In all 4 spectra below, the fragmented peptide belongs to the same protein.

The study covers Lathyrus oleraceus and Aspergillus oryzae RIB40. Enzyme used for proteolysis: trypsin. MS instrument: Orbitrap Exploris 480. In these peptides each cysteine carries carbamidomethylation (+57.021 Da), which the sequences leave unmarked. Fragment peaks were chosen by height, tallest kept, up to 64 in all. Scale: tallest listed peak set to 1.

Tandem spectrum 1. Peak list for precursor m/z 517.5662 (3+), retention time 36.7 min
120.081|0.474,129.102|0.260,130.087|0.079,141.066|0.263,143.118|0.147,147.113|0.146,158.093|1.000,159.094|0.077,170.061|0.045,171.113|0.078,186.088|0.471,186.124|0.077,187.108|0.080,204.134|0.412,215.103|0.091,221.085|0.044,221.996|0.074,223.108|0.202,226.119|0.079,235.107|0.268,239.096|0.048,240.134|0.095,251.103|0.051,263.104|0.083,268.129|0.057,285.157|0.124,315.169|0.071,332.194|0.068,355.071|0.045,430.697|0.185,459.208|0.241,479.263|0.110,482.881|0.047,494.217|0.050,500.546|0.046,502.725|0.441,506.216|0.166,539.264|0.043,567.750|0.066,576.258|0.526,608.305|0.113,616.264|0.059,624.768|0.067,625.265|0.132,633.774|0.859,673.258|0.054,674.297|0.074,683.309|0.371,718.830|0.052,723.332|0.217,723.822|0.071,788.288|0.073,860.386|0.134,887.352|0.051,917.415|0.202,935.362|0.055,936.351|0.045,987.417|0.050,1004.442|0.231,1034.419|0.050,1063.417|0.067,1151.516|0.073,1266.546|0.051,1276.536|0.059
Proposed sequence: NAVDFSGHDEFQGK
Posterior probability: 99%
What each peak is: 158.093 = a2, 633.774 = y11^2+, 576.258 = y10^2+, 120.081 = immonium F, 186.088 = b2, 502.725 = y9^2+, 204.134 = y2, 683.309 = y12^2+, 235.107 = int FS, 129.102 = y1-H2O, 459.208 = y8^2+, 1004.442 = y9, 723.332 = y6, 917.415 = y8, 430.697 = y7^2+, 143.118 = int AV-CO, 147.113 = y1, 860.386 = y7, 625.265 = y11-NH3^2+, 285.157 = b3, 608.305 = y5, 479.263 = y4, 240.134 = y4^2+, 215.103 = int VD, 263.104 = int DF, 187.108 = y2-NH3, 130.087 = y1-NH3, 171.113 = int AV, 159.094 = a2 M+1, 186.124 = y2-H2O, 674.297 = b12^2+, 1151.516 = y10, 315.169 = y3-NH3, 332.194 = y3, 624.768 = y11-H2O^2+, 567.750 = y10-NH3^2+, 616.264 = b6-H2O, 268.129 = b3-NH3, 718.830 = y13^2+, 1266.546 = y11, 494.217 = y9-NH3^2+, 987.417 = y9-NH3

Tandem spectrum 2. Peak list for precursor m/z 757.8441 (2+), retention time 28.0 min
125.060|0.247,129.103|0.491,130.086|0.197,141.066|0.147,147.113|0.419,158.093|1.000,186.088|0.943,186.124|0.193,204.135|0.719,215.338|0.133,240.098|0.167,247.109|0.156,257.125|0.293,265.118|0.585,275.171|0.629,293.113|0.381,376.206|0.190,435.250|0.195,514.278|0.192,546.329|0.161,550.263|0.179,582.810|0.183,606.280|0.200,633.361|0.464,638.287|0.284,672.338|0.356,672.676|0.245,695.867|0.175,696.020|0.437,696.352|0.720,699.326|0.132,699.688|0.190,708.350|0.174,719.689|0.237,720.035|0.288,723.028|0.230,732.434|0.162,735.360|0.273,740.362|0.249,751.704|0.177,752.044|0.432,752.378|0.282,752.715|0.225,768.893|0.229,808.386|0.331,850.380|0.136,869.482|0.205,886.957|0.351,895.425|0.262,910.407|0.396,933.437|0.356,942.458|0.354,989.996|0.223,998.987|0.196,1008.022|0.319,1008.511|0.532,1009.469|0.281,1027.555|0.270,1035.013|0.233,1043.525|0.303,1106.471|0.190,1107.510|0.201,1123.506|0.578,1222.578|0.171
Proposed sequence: EYVNNSGICETTK
Posterior probability: 99%
What each peak is: 265.118 = a2, 1123.506 = y10, 129.103 = y1-H2O, 147.113 = y1, 293.113 = b2, 808.386 = y7, 638.287 = y5, 1009.469 = y9, 895.425 = y8, 130.086 = y1-NH3, 1106.471 = y10-NH3, 1222.578 = y11

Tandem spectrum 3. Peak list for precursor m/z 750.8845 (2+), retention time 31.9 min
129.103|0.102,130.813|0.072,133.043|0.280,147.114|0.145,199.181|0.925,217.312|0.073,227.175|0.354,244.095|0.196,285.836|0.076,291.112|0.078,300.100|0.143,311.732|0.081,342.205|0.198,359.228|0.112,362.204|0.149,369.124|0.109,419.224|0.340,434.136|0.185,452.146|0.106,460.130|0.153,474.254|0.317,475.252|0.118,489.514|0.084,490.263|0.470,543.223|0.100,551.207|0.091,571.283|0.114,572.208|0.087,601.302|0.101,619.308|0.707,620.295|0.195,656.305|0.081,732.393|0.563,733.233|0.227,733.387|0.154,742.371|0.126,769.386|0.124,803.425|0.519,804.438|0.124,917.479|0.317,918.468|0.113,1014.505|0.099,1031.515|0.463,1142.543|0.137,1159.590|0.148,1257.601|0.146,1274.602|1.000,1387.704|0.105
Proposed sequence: ILDQNNAIEAGSQK
Posterior probability: 99%
What each peak is: 1274.602 = y12, 199.181 = a2, 619.308 = y6, 732.393 = y7, 803.425 = y8, 490.263 = y5, 1031.515 = y10, 227.175 = b2, 419.224 = y4, 917.479 = y9, 342.205 = b3, 244.095 = int DQ, 362.204 = y3, 1159.590 = y11, 147.114 = y1, 1142.543 = y11-NH3, 742.371 = precursor-NH3^2+, 769.386 = b7, 571.283 = y11-H2O^2+, 1387.704 = y13, 129.103 = y1-H2O, 601.302 = y6-H2O

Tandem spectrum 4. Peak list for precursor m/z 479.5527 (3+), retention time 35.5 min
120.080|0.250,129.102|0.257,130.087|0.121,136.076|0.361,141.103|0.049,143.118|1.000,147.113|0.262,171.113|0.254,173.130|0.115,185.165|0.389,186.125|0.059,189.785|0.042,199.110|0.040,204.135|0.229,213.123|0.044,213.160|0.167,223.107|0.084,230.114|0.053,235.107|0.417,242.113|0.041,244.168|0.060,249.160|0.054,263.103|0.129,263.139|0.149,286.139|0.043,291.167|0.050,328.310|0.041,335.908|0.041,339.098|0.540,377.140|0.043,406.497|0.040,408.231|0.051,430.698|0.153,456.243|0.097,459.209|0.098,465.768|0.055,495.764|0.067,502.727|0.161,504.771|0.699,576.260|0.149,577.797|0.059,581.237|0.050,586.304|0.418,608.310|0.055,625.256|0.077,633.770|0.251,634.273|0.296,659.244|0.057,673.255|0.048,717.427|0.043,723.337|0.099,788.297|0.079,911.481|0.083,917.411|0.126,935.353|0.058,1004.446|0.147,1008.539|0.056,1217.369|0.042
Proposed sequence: AVDFSGHDEFQGK
Posterior probability: 99%
What each peak is: 143.118 = a2, 634.273 = y11^2+ M+1, 147.113 = y1, 129.102 = y1-H2O, 171.113 = b2, 633.770 = y11^2+, 120.080 = immonium F, 204.135 = y2, 502.727 = y9^2+, 430.698 = y7^2+, 576.260 = y10^2+, 1004.446 = y9, 917.411 = y8, 130.087 = y1-NH3, 723.337 = y6, 459.209 = y8^2+, 625.256 = y11-NH3^2+, 186.125 = y2-H2O, 608.310 = y5, 286.139 = b3

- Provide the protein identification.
  Carboxypeptidase (AO090012000706, Q2UC77, Aspergillus oryzae).

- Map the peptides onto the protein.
  EYVNNSGICETTK (54-66), ILDQNNAIEAGSQK (210-223), NAVDFSGHDEFQGK (408-421), AVDFSGHDEFQGK (409-421).

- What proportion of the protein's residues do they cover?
  A total of 41 of 478 residues (9%).